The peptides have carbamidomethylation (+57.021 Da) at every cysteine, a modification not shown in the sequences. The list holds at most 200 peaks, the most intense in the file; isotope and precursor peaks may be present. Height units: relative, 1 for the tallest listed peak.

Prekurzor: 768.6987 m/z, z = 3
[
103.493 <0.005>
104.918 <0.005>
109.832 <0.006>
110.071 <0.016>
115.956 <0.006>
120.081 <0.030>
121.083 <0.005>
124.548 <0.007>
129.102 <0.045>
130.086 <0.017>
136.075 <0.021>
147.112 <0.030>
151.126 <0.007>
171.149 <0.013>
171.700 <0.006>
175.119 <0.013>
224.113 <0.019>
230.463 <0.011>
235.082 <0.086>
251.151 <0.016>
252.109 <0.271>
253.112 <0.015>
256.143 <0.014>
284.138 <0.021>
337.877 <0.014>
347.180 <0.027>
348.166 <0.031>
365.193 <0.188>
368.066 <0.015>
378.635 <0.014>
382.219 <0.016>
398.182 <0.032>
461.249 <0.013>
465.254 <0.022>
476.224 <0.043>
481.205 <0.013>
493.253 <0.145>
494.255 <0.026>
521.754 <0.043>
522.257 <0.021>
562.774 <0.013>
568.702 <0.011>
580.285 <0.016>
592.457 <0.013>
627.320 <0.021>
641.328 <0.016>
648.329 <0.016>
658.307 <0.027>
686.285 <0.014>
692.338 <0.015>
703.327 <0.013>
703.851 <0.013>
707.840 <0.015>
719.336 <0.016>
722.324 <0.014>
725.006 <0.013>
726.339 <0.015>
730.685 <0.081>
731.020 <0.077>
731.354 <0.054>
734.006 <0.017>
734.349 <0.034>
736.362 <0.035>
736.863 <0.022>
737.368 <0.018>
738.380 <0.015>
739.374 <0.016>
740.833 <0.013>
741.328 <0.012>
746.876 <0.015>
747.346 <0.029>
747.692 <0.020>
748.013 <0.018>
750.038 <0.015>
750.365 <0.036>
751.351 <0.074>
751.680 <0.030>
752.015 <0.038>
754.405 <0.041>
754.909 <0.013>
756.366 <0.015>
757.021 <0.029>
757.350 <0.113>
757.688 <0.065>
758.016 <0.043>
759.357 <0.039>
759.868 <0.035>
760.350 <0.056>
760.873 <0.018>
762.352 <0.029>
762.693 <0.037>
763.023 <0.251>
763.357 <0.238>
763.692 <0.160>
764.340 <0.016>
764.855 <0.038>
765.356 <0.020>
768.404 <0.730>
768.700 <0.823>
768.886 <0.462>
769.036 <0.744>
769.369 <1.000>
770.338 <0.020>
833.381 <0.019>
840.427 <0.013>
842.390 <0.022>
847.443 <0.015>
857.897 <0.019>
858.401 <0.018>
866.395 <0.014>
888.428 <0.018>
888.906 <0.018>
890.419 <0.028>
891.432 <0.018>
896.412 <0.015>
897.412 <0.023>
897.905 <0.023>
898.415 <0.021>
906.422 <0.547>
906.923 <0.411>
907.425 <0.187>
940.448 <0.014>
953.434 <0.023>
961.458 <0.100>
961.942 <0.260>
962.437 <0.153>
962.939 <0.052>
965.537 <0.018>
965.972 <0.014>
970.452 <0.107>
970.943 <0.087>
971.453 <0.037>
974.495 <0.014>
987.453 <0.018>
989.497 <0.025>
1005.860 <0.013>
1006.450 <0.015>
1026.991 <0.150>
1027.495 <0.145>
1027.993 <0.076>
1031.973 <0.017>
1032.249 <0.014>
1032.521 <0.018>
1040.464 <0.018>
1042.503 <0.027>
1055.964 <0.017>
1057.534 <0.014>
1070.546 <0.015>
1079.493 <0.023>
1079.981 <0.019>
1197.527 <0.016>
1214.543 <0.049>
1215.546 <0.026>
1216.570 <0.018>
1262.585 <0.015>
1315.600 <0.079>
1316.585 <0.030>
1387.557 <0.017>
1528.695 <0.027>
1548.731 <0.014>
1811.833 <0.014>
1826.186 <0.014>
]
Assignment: NHLQPWNVTGDSIRSYCEK - 0.99
Formula: C99H150N30O32S | Precursor mass error: -0.5 ppm | Intensity explained: 70% | Neutral mass: 2303.074 Da
Fragment matches:
147.112,y1 +K
686.285,y5
842.390,y6 +R
1042.503,y8 +SI
521.754,y8++
1214.543,y10 +GD
1315.600,y11 +T
658.307,y11++
707.840,y12++ +V
1528.695,y13 +N
764.855,y13++
857.897,y14++ +W
1811.833,y15 +P
906.422,y15++
970.452,y16++ +Q
1026.991,y17++ +L
730.685,y18+++ +H
252.109,b2 +NH
365.193,b3 +L
493.253,b4 +Q
890.419,b7 +PWN
989.497,b8 +V
1262.585,b11 +TGD
1079.493,b18++
129.102,y1-H2O
130.086,y1-NH3
1197.527,y10-NH3
897.412,y15-H2O++
961.458,y16-H2O++
961.942,y16-NH3++
235.082,b2-NH3
347.180,b3-H2O
348.166,b3-NH3
476.224,b4-NH3
759.357,b6-NH3
1006.450,b17-NH3++
224.113,a2
465.254,a4
763.023,precursor-NH3+++
768.700,precursor+++
251.151,int. HL
256.143,int. PW-CO
284.138,int. PW
398.182,int. PWN
110.071,H immonium
136.075,Y immonium
253.112,b2 isotope
494.255,b4 isotope
522.257,y8++ isotope
731.020,y18+++ isotope
731.354,y18+++ 2nd isotope
763.357,precursor-NH3+++ isotope
763.692,precursor-NH3+++ 2nd isotope
765.356,y13++ isotope
769.036,precursor+++ isotope
769.369,precursor+++ 2nd isotope
858.401,y14++ isotope
906.923,y15++ isotope
907.425,y15++ 2nd isotope
962.437,y16-NH3++ isotope
962.939,y16-NH3++ 2nd isotope
1027.495,y17++ isotope
1027.993,y17++ 2nd isotope
1215.546,y10 isotope

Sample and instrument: MS/MS fragmentation: HCD. The peptides are synthetic standards.